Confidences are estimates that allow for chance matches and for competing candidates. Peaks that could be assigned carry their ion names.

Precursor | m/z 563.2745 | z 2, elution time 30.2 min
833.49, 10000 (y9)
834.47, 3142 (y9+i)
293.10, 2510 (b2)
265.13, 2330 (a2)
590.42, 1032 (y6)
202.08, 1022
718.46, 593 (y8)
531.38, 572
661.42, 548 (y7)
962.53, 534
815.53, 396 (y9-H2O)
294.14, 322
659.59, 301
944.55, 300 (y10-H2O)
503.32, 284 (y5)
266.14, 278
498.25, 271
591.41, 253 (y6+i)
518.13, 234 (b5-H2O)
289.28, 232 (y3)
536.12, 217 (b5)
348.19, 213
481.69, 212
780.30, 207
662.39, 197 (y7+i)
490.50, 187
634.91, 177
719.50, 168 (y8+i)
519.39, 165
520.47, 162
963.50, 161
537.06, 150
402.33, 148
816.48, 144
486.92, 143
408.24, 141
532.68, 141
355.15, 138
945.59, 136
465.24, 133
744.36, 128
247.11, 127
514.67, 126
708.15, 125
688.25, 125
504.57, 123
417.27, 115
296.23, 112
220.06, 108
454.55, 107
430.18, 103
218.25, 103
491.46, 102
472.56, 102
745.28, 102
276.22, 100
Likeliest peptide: YEN(deam)GASTIAAK
Confidence: near certain, 99%
Formula: C48H76N12O19 | Theoretical neutral mass: 1124.5350 Da | Precursor mass error: -0.5 ppm | Intensity explained: 74% | Bonds covered: 6 of 10 | Organism: Mesomycoplasma hyopneumoniae | Neutral mass: 1124.534 Da

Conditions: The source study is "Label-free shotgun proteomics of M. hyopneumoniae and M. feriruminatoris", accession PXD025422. The study covers Mesomycoplasma hyopneumoniae 232 and Mycoplasma feriruminatoris. Conditions of this sample: strain: 232; material: cells; medium: Hayflick medium without glucose with 0.5% sodium pyruvate; time: 48 h growth. The protease here was trypsin. Fragmentation was carried out by CID, with LTQ Orbitrap Velos as the instrument. Expect fragment mass errors of up to 0.5 m/z.